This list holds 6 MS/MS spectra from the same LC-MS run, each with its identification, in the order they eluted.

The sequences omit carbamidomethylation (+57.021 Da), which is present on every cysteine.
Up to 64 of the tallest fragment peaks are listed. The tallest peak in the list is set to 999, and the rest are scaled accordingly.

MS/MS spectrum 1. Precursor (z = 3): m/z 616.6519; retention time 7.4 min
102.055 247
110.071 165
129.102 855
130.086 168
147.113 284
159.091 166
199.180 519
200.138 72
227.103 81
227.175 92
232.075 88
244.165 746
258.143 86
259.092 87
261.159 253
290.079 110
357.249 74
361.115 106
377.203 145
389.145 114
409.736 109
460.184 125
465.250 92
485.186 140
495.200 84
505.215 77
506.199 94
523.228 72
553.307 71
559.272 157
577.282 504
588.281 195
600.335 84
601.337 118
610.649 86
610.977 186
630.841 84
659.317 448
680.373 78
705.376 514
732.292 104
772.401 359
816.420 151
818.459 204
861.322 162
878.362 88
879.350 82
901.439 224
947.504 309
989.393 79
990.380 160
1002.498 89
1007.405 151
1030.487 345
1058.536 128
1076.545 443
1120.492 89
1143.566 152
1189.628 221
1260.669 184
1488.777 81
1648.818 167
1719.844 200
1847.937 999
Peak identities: imm. E 102.055, y1-H2O 129.102, y1-NH3 130.086, y1 147.113, b2 200.138, internal AC 232.075, y2-H2O 258.143, internal EE 259.092, internal CE 290.079, internal ACE 361.115, y3 377.203, internal CEV 389.145, y7 2+ 409.736, internal ACEV 460.184, y8-H2O 2+ 465.250, y5-H2O 559.272, y5 577.282, b5 588.281, parent-H2O 3+ 610.649, parent-NH3 3+ 610.977, y11 2+ 630.841, b6 659.317, y12 2+ 680.373, y6 705.376, b7 772.401, y7 818.459, b8 901.439, y8 947.504, b9 1030.487, y9-H2O 1058.536, y9 1076.545, b10 1143.566, y10 1189.628, y11 1260.669, y13 1488.777, y14 1648.818, y15 1719.844, parent 1847.937
Proposed peptide: KACEVALEEIKAETEK (prob. 99%)

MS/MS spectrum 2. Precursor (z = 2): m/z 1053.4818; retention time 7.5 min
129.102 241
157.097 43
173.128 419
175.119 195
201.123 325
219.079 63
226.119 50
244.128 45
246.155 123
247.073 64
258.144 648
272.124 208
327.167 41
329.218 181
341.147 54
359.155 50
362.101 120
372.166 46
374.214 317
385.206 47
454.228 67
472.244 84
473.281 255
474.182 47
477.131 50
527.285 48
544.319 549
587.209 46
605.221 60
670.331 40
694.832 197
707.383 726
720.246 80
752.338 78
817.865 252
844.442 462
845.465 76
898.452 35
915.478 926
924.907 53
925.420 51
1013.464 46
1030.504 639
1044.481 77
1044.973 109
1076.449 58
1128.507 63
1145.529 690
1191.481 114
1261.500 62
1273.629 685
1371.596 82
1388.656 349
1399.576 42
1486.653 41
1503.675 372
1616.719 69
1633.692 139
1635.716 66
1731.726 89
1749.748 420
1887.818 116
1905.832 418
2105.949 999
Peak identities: internal GV-CO 129.102, internal GV 157.097, a2 173.128, y1 175.119, b2 201.123, internal DM-CO 219.079, internal DK 244.128, y2 246.155, internal DM 247.073, b3 258.144, internal GVD 272.124, internal DDK 359.155, internal DMD 362.101, internal AHY 372.166, y3 374.214, internal LGVD 385.206, b5-H2O 454.228, b5 472.244, y4 473.281, internal DDKD 474.182, internal DMDD 477.131, y5 544.319, y12 2+ 694.832, y6 707.383, y13 2+ 752.338, y14 2+ 817.865, y7 844.442, y8-NH3 898.452, y8 915.478, y16 2+ 924.907, y9 1030.504, parent-H2O 2+ 1044.481, parent-NH3 2+ 1044.973, b10 1076.449, y10-NH3 1128.507, y10 1145.529, b11 1191.481, y11 1273.629, y12 1388.656, b13 1399.576, y13-NH3 1486.653, y13 1503.675, y14-H2O 1616.719, b15 1633.692, y15-H2O 1731.726, y15 1749.748, y17-H2O 1887.818, y17 1905.832, parent 2105.949
Proposed peptide: SLGVDMDDKDDAHYAVQAR (prob. 99%)

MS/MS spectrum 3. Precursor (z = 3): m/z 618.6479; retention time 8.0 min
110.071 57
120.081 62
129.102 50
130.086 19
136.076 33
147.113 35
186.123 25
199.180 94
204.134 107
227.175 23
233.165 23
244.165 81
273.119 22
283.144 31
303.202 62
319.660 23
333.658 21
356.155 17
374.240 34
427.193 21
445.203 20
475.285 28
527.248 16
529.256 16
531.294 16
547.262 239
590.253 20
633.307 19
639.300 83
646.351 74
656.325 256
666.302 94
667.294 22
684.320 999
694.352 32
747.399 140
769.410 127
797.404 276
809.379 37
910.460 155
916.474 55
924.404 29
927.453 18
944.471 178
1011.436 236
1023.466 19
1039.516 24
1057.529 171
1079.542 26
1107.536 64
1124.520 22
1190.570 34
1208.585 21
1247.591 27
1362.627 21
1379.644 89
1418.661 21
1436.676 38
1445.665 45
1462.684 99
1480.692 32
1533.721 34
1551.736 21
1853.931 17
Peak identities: imm. H 110.071, imm. F 120.081, y1-H2O 129.102, y1-NH3 130.086, imm. Y 136.076, y1 147.113, y2-H2O 186.123, y2 204.134, internal TGN 273.119, y3 303.202, b5-H2O 2+ 333.658, y4 374.240, y5 475.285, b4-H2O 529.256, b4 547.262, b10 2+ 633.307, y7 646.351, a5 656.325, b5-NH3 667.294, b5 684.320, y8 747.399, a6 769.410, b6 797.404, y9 910.460, a7 916.474, b7-NH3 927.453, b7 944.471, y10-H2O 1039.516, y10 1057.529, a8 1079.542, b8 1107.536, b9-H2O 1190.570, b9 1208.585, b10-H2O 1247.591, b11-NH3 1362.627, b11 1379.644, b12-H2O 1462.684, b12 1480.692, b13-H2O 1533.721, b13 1551.736, parent 1853.931
Proposed peptide: QRFDHIFYTGNTAVGK (prob. 99%)

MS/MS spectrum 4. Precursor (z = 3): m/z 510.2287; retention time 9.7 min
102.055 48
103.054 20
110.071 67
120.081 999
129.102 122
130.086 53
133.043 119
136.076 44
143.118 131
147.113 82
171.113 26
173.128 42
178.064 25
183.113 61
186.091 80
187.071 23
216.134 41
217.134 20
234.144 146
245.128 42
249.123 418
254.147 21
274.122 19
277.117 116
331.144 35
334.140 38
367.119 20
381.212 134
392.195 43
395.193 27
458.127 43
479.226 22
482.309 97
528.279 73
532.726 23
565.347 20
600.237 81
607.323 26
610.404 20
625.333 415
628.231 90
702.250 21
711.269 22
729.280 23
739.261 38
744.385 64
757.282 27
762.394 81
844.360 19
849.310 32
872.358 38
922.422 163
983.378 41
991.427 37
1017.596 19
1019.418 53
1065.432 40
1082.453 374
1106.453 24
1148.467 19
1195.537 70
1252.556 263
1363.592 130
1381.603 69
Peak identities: imm. E 102.055, imm. H 110.071, imm. F 120.081, y1-H2O 129.102, y1-NH3 130.086, imm. C(cam) 133.043, internal GL-CO 143.118, y1 147.113, internal GL 171.113, internal EG 187.071, y2-H2O 216.134, internal PF-CO 217.134, y2 234.144, internal PF 245.128, a2 249.123, internal LC 274.122, b2 277.117, internal GLC 331.144, b3 334.140, y3 381.212, internal PFF 392.195, internal CCH 458.127, internal PFFS 479.226, y4 528.279, y8-H2O 2+ 532.726, y5-H2O 607.323, y5 625.333, y6-H2O 744.385, y6 762.394, y7 922.422, b8-H2O 983.378, y8-NH3 1065.432, y8 1082.453, b9 1148.467, y9 1195.537, y10 1252.556, y11-H2O 1363.592, y11 1381.603
Proposed peptide: FEGLCCHPFFSK (prob. 99%)

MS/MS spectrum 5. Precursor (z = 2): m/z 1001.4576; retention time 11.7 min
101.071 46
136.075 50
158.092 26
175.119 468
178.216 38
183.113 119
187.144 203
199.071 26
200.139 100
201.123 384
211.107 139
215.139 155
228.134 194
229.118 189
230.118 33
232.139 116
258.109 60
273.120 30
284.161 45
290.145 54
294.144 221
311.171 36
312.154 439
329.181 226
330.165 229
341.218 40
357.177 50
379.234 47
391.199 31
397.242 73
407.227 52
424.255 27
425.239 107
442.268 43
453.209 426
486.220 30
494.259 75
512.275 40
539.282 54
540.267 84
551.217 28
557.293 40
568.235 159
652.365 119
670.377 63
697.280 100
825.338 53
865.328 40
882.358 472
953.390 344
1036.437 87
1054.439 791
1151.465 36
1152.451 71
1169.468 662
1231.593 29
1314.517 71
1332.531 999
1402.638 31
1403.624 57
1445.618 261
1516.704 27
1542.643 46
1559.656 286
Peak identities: imm. Q 101.071, imm. Y 136.075, y1-NH3 158.092, y1 175.119, internal TL-CO 187.144, internal LN-CO 200.139, a2 201.123, b2-H2O 211.107, internal TL 215.139, internal LN 228.134, b2 229.118, internal QE 258.109, y2-NH3 273.120, y2 290.145, internal TLN-H2O 311.171, b3-H2O 312.154, internal TLN 329.181, b3 330.165, internal LNL 341.218, internal NLY 391.199, b4-H2O 425.239, internal TLNL 442.268, y3 453.209, b5-H2O 539.282, b5-NH3 540.267, b5 557.293, y4 568.235, b6-H2O 652.365, b6 670.377, y5 697.280, y6 825.338, y7-NH3 865.328, y7 882.358, y8 953.390, y9-H2O 1036.437, y9 1054.439, y10-H2O 1151.465, y10-NH3 1152.451, y10 1169.468, y11-H2O 1314.517, y11 1332.531, y12 1445.618, y13-NH3 1542.643, y13 1559.656
Proposed peptide: EVTLNLYDTAGQEDYDR (prob. 99%)

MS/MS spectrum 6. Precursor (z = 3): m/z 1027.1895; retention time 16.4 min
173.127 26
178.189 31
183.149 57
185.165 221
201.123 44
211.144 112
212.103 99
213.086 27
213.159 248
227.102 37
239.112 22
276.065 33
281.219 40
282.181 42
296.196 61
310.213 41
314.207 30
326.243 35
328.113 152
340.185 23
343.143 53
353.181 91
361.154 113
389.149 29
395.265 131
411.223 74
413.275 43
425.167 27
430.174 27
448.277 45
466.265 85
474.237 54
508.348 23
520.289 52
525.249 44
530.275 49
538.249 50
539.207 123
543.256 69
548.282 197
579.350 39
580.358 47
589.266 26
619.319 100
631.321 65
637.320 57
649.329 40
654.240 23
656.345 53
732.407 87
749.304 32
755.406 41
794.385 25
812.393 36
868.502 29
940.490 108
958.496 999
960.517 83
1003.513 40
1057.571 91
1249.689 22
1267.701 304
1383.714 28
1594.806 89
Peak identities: internal LS-CO 173.127, internal PL-CO 183.149, a2 185.165, internal LS 201.123, internal PL 211.144, internal PN 212.103, internal DP 213.086, b2 213.159, internal PE 227.102, internal HT 239.112, internal CD 276.065, internal LLS-H2O 296.196, internal PLV 310.213, internal LLS 314.207, b3 326.243, internal PDD 328.113, internal PEI 340.185, internal SIC-H2O 343.143, internal SIC 361.154, internal LCD 389.149, b4-H2O 395.265, y3 411.223, b4 413.275, internal PDDP 425.167, internal LSIC 474.237, b5-H2O 508.348, y4-H2O 530.275, internal PDDPL 538.249, internal PNPDD 539.207, y4 548.282, y5 619.319, internal PDDPLV 637.320, internal PEIAHT 649.329, y6 732.407, b7-H2O 755.406, b8-H2O 868.502, y8-H2O 940.490, y8 958.496, y9 1057.571, y11-H2O 1249.689, y11 1267.701, y14 1594.806
Proposed peptide: VLLSICSLLCDPNPDDPLVPEIAHTYK (prob. 90%)

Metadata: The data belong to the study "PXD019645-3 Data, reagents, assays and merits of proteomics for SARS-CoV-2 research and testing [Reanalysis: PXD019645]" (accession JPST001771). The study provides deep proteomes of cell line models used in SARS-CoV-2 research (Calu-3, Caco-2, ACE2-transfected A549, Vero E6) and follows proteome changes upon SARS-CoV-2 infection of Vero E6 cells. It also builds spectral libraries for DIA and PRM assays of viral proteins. The sample: material: cells. The protease used was trypsin. Recorded on Orbitrap Fusion Lumos.